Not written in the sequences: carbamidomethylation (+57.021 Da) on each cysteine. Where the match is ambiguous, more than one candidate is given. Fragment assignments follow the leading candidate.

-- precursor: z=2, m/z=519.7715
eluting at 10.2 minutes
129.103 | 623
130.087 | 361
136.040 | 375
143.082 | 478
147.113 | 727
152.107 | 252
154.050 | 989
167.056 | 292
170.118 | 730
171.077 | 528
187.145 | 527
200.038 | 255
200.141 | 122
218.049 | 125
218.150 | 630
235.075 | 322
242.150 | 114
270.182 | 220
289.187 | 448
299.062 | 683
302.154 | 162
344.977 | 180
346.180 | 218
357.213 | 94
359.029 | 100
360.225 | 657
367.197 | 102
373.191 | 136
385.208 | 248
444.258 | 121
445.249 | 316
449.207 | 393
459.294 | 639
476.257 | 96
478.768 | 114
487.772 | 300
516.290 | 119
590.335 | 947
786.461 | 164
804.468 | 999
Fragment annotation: 147.113 = y1 +K; 218.150 = y2 +A; 289.187 = y3 +A; 360.225 = y4 +A; 459.294 = y5 +V; 590.335 = y6 +M; 804.468 = y7 +K(+86.04); 476.257 = y8++ +M(+15.99); 235.075 = b2 +SM(+15.99); 449.207 = b3 +K(+86.04); 129.103 = y1-H2O; 130.087 = y1-NH3; 200.141 = y2-H2O; 444.258 = y8-CH4SO++; 171.077 = b2-CH4SO; 385.208 = b3-CH4SO; 487.772 = parent-CH4SO++; 143.082 = AA internal; 242.150 = VAA internal; 302.154 = MVA internal; 346.180 = K(+86.04)M internal; 373.191 = MVAA internal; 445.249 = K(+86.04)MV internal; 516.290 = K(+86.04)MVA internal
Proposed sequence: SM(+15.99)K(+86.04)MVAAAK
ID confidence: high
Lower-ranked matches: none found
Modified residues: oxidation on M2 and hydroxyisobutyrylation on K3 | Molecular formula: C43H79N11O14S2 | Calculated monoisotopic mass: 1037.5249 Da | Matched intensity: 65%

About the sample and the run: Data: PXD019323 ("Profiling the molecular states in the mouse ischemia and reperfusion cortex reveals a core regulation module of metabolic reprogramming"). Biological source: Mus musculus. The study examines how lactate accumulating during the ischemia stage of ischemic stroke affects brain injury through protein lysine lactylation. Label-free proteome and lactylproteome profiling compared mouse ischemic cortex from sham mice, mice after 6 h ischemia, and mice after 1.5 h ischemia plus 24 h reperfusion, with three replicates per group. The enzyme used for digestion was trypsin. The spectra come from Q Exactive Plus, and fragmentation was by HCD.